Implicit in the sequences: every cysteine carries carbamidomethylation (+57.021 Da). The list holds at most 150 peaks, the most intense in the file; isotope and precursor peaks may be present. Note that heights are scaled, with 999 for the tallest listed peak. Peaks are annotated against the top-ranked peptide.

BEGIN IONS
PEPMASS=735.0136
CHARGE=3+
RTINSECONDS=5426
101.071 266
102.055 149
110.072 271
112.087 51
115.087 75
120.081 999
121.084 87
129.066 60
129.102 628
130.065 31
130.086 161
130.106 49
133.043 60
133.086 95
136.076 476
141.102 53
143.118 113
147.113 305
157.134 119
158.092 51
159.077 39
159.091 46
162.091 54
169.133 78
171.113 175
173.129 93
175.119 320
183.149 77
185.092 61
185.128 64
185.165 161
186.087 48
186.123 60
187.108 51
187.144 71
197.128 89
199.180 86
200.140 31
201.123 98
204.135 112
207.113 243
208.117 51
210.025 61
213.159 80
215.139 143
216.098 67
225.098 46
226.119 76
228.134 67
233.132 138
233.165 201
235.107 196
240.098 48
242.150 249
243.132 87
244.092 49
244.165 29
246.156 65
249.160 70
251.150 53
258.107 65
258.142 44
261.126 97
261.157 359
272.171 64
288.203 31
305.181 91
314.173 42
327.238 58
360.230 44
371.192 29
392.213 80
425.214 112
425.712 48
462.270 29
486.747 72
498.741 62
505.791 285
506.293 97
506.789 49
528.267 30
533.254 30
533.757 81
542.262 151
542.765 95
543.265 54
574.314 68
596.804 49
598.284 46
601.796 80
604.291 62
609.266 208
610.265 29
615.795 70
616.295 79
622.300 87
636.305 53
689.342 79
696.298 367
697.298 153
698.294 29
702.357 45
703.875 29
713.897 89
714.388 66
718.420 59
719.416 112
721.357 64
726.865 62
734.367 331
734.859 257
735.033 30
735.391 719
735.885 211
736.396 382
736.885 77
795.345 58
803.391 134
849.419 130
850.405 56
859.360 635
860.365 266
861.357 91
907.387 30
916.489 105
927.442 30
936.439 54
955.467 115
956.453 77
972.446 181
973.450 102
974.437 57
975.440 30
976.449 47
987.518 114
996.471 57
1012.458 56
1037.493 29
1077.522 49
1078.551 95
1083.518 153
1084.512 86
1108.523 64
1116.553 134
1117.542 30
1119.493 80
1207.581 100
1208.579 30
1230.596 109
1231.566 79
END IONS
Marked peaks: 147.113 y1, 204.135 y2, 305.181 y3, 392.213 y4, 609.266 y6, 696.298 y7, 859.360 y8, 972.446 y9, 235.107 b2, 955.467 b9, 1083.518 b10, 542.262 b10^2, 1230.596 b11, 615.795 b11^2, 129.102 y1-H2O, 130.086 y1-NH3, 186.123 y2-H2O, 187.108 y2-NH3, 927.442 y17-NH3^2, 533.254 b10-H2O^2, 533.757 b10-NH3^2, 207.113 a2, 101.071 immonium Q, 110.072 immonium H, 120.081 immonium F, 133.043 immonium C(cam), 136.076 immonium Y, 121.084 immonium F 13C, 130.106 y1-H2O 13C, 208.117 a2 13C, 542.765 b10^2 13C, 543.265 b10^2 13C2, 610.265 y6 13C, 616.295 b11^2 13C, 697.298 y7 13C, 860.365 y8 13C, 973.450 y9 13C, 1084.512 b10 13C
Likeliest peptide: FSPIHSTGQQFIYSGCSTGK picked at isotope +1
Certainty: 90%
Formula: C97H144N26O31S; Intensity explained: 41%; Bond coverage: 11 of 19; Source protein: DDB1- and CUL4-associated factor 11 (DCAF11, Q8TEB1); Protein's organism: Homo sapiens; Precursor neutral mass: 2202.019 Da (M+1 peak)

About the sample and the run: The biological material was derived from Homo sapiens. Recorded for this sample: strain: primary erythroid progenitor (CFU-E) cells; material: whole cell lysate; clinical group: healthy donor; treatment: unstimulated, growth factor deprived; method: label-free LC-MS/MS, Q Exactive. The digestion used trypsin. Fragmentation = HCD.